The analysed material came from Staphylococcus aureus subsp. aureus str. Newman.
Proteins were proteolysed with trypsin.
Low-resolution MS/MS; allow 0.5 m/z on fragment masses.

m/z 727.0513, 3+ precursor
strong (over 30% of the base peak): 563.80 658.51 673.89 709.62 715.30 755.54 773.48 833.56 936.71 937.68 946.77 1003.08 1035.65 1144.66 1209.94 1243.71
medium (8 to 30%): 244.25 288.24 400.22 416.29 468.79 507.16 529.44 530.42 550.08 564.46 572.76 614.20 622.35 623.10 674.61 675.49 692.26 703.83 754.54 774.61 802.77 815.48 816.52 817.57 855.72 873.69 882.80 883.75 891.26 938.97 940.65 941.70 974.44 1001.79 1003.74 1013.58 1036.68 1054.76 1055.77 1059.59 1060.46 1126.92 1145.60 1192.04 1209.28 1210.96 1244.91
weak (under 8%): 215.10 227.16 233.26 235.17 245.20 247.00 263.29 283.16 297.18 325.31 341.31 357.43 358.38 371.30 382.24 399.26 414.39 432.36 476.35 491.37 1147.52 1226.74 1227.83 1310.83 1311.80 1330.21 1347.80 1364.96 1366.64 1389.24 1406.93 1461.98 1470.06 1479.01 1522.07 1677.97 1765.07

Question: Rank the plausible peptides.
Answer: TIAQNFGTPTIVYDELQIR (99%)

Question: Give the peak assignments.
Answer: 215.10 -> b2 | 288.24 -> y2 | 399.26 -> y3-NH3 | 414.39 -> b4 | 416.29 -> y3 | 468.79 -> y7^2 | 529.44 -> y4 | 563.80 -> b11-H2O^2 | 572.76 -> b11^2 | 622.35 -> b12^2 | 658.51 -> y5 | 673.89 -> y11^2 | 703.83 -> b13^2 | 755.54 -> y6-H2O | 773.48 -> y6 | 774.61 -> y6+i | 815.48 -> b8-H2O | 816.52 -> b8-NH3 | 833.56 -> b8 | 873.69 -> b16-H2O^2 | 882.80 -> b16^2 | 936.71 -> y7 | 937.68 -> y7+i | 946.77 -> b17^2 | 1003.08 -> b18^2 | 1013.58 -> b10-H2O | 1035.65 -> y8 | 1036.68 -> y8+i | 1144.66 -> b11 | 1145.60 -> b11+i | 1226.74 -> b12-NH3 | 1243.71 -> b12 | 1244.91 -> b12+i | 1406.93 -> b13

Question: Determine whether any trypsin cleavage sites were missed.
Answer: No site was missed.